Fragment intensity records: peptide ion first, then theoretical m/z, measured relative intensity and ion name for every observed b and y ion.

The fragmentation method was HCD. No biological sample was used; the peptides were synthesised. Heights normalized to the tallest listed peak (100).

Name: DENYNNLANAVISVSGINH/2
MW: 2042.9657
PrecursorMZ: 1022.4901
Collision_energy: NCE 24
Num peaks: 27
156.0768 10 y1
245.0768 9 b2
270.1197 25 y2
359.1198 27 b3
383.2037 3 y3
440.2252 23 y4
522.1830 13 b4
527.2573 73 y5
626.3256 18 y6
636.2260 7 b5
713.3577 100 y7
750.2689 11 b6
826.4418 67 y8
843.4339 3 y16^2+
863.3530 34 b7
925.5101 38 y9
934.3901 10 b8
996.5472 25 y10
1048.4330 4 b9
1110.5902 41 y11
1119.4701 19 b10
1181.6273 58 y12
1218.5386 9 b11
1294.7114 13 y13
1331.6227 6 b12
1408.7543 6 y14
1522.7972 5 y15

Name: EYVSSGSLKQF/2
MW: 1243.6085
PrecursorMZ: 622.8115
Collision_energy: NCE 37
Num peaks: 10
166.0863 24 y1
293.1132 100 b2
294.1448 18 y2
392.1816 6 b3
422.2398 49 y3
535.3239 7 y4
679.3774 10 y6
766.4094 10 y7
853.4414 24 y8
952.5098 8 y9

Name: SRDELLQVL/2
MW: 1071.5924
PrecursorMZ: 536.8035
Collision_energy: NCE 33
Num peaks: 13
132.1019 18 y1
231.1703 20 y2
301.1506 3 b5^2+
357.6927 4 b6^2+
359.1674 2 b3
421.7220 3 b7^2+
471.2562 2 b8^2+
488.2100 13 b4
601.2940 57 b5
714.3781 56 b6
829.4666 1 y7
842.4366 100 b7
941.5051 10 b8